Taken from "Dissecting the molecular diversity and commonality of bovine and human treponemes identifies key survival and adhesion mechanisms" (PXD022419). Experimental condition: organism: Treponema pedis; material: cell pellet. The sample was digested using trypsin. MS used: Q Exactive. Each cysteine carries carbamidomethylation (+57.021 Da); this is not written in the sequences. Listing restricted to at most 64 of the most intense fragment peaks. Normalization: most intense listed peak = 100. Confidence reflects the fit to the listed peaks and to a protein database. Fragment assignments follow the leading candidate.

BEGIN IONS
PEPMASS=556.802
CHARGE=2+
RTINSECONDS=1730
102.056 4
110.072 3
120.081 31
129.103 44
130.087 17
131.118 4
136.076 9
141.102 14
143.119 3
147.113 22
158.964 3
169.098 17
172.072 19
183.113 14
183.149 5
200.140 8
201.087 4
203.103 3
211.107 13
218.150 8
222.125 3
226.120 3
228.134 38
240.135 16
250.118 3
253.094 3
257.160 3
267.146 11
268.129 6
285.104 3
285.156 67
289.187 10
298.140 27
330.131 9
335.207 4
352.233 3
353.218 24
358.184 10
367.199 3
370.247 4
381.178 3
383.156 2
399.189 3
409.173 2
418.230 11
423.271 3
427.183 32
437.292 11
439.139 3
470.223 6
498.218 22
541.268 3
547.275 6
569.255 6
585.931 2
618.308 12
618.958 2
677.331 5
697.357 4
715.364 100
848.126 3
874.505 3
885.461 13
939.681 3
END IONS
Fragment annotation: 147.113 = y1+, 218.150 = y2+, 289.187 = y3+, 418.230 = y4+, 547.275 = y5+, 618.308 = y6+, 715.364 = y7+, 358.184 = y7++, 885.461 = y9+, 228.134 = b2+, 285.156 = b3+, 129.103 = y1-H2O+, 130.087 = y1-NH3+, 697.357 = y7-H2O+, 211.107 = b2-NH3+, 267.146 = b3-H2O+, 268.129 = b3-NH3+, 200.140 = a2+, 257.160 = a3+, 141.102 = internal PA-CO, 169.098 = internal PA, 172.072 = internal NG, 201.087 = internal AE, 298.140 = internal PAE, 330.131 = internal AEE, 427.183 = internal PAEE, 498.218 = internal PAEEA, 569.255 = internal PAEEAA, 102.056 = immonium E
Best hit: LNGLPAEEAAK
Reliability: 99%
Mods: none
Molecular formula: C48H81N13O17
Monoisotopic mass: 1111.5873 Da
Matched intensity: 74%
Cleavages seen: 9 of 10
Source protein: Electron transfer flavoproteinalpha/beta-subunit (TPE_1252, S5ZMC3)
Position in protein: 245-255
Observed mass: 1111.589 Da
Order taken from the database: L1-N2